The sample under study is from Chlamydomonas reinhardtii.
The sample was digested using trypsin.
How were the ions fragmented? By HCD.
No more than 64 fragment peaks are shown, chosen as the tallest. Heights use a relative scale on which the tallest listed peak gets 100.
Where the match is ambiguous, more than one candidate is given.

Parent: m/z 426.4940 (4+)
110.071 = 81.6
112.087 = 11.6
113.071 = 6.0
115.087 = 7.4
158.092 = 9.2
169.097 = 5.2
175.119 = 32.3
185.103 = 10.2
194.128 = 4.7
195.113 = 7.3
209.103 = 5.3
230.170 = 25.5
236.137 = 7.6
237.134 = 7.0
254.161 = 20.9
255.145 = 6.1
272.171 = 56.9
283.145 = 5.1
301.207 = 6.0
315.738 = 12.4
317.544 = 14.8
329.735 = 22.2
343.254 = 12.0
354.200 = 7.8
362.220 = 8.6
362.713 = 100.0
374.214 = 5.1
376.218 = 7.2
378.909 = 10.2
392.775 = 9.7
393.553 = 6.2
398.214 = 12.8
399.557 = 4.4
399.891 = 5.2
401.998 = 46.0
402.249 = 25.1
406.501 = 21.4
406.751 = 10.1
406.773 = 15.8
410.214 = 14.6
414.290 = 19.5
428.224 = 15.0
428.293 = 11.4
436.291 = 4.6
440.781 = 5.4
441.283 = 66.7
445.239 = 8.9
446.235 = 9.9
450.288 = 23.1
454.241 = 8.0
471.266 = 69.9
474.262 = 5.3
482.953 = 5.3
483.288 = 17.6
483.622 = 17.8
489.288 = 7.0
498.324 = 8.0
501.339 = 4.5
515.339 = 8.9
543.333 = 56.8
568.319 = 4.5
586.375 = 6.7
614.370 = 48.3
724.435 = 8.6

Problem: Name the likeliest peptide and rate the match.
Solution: (tmt)-AK(tmt)PGS(ph)PRPAAGR [99%]

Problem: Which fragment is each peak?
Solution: y1 175.12, y4 374.21, y5 471.27, y5++ 236.14, y7++ 362.71, b1 301.21, b2++ 329.74, b4++ 406.77, y1-NH3 158.09, y5-NH3 454.24, y7-NH3++ 354.20, y10-H3PO4++ 474.26, b5-H3PO4++ 441.28, p-H3PO4++++ 402.00, p+++ 568.32, imm. R-NH3 112.09, tag ion 230.17, p-H3PO4++++ isotope 402.25

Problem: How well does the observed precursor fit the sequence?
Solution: Calculated m/z: 426.4934; error: +1.4 ppm.

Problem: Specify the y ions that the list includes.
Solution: y1, y4, y5 and y7.

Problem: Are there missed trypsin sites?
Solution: Zero missed sites.

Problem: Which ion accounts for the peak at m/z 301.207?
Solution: m/z 301.207 = b1; the first residue (A), charge 1+.